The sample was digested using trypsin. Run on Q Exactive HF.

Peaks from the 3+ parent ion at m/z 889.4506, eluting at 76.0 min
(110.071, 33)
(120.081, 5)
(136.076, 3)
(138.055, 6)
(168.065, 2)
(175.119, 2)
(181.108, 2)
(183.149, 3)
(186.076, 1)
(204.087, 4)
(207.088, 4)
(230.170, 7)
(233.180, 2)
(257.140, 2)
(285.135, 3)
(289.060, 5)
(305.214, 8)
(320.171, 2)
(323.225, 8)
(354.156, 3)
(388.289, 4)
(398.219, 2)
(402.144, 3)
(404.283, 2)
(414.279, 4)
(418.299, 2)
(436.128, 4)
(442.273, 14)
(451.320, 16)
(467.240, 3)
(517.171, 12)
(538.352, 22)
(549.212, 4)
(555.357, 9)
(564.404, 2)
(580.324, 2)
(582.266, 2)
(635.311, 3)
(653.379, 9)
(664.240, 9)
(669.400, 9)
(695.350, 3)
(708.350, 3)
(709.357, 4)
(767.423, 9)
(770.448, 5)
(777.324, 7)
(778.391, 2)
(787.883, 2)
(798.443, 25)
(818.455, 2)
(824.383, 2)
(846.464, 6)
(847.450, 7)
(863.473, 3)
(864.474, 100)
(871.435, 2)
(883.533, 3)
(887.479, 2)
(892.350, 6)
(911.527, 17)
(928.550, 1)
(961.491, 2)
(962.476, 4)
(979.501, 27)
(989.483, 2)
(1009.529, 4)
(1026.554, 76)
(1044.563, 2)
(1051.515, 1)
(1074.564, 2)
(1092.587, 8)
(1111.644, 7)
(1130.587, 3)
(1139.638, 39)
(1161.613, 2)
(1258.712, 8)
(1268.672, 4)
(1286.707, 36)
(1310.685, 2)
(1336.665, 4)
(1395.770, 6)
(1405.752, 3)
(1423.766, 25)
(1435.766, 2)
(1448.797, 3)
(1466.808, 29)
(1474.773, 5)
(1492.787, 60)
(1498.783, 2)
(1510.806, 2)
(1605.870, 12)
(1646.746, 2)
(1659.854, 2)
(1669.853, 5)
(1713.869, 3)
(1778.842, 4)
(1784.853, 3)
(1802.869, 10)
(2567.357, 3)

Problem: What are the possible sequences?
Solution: {"[TMTpro]-HLNEIDLFHC[Trioxidation]IDPNDSK[TMTpro]": "good"}

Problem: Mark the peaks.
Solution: [(451.320, "y1+ +K[TMTpro]"), (538.352, "y2+ +S"), (653.379, "y3+ +D"), (767.423, "y4+ +N"), (864.474, "y5+ +P"), (979.501, "y6+ +D"), (1092.587, "y7+ +I"), (442.273, "b1+ +[TMTpro]-H"), (555.357, "b2+ +L"), (669.400, "b3+ +N"), (798.443, "b4+ +E"), (911.527, "b5+ +I"), (1026.554, "b6+ +D"), (1139.638, "b7+ +L"), (1286.707, "b8+ +F"), (1423.766, "b9+ +H"), (787.883, "b10++ +C[Trioxidation]"), (1802.869, "b12+ +ID"), (846.464, "y5-H2O+"), (847.450, "y5-NH3+"), (961.491, "y6-H2O+"), (962.476, "y6-NH3+"), (1009.529, "b6-NH3+"), (1405.752, "b9-H2O+"), (1784.853, "b12-H2O+"), (414.279, "a1+"), (770.448, "a4+"), (883.533, "a5+"), (1111.644, "a7+"), (1258.712, "a8+"), (1395.770, "a9+"), (257.140, "FH-CO internal"), (285.135, "FH internal"), (289.060, "HC[Trioxidation] internal"), (398.219, "LFH internal"), (402.144, "HC[Trioxidation]I internal"), (436.128, "FHC[Trioxidation] internal"), (517.171, "HC[Trioxidation]ID internal"), (549.212, "LFHC[Trioxidation] internal"), (110.071, "immonium H"), (120.081, "immonium F"), (305.214, "cleaved tag")]